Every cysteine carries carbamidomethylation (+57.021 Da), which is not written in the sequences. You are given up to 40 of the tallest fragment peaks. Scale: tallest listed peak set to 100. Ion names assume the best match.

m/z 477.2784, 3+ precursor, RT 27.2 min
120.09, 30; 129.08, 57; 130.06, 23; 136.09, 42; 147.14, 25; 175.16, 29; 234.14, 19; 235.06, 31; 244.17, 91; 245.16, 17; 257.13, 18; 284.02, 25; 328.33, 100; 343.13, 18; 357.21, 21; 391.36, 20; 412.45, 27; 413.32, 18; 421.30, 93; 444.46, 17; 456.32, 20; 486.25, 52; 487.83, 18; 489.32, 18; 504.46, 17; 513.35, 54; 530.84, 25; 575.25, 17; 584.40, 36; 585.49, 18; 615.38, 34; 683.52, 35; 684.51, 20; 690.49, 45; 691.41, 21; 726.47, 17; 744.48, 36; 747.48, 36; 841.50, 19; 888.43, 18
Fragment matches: {"147.14": "y1 +K", "244.17": "y2 +P", "343.13": "y3 +V", "456.32": "y4 +L", "690.49": "y6 +M[Oxidation]S", "747.48": "y7 +G", "513.35": "b4", "584.40": "b5 +A", "683.52": "b6 +V", "444.46": "b8++ +GM[Oxidation]", "487.83": "b9++ +S", "129.08": "a1 or y1-H2O", "257.13": "b4++ or a2", "585.49": "b5 iso1", "684.51": "b6 iso1", "691.41": "y6 iso1"}
Suggested sequence: RKIDAVGM[Oxidation]SLVPK 50%; alternatively RKLDAVGM[Oxidation]SLVPK 50%
The sequence fits with Ile and with Leu.
Measured neutral mass: 1428.813 Da

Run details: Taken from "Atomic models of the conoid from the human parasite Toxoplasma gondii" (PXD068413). The sample was obtained from Toxoplasma gondii. Digestion of the proteins employed trypsin. Run on Orbitrap Eclipse. Expect fragment mass errors of up to 0.5 m/z.